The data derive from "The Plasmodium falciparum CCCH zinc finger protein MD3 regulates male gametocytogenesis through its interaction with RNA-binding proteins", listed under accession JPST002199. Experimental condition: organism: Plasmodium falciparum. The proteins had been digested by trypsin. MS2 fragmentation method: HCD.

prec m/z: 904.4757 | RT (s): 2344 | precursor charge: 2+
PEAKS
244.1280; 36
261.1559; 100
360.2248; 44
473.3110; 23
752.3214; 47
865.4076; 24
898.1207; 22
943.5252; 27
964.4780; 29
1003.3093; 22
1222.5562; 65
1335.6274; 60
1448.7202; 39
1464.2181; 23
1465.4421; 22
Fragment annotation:
- 261.1559: y2 +NK
- 360.2248: y3 +V
- 473.3110: y4 +L
- 752.3214: b6
- 865.4076: b7 +I
- 964.4780: b8 +V
- 1222.5562: b10 +EE
- 1335.6274: b11 +I
- 1448.7202: b12 +L
- 244.1280: y2-NH3
Best hit: ELNEEHIVEEILVNK 99%
Mods: none
Molecular formula: C79H130N20O28
Monoisotopic mass: 1806.9363 Da
Precursor error: +0.3 ppm
Share of listed intensity explained: 80%
Cleavages seen: 7 of 14
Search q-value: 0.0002
Neutral mass: 1806.937 Da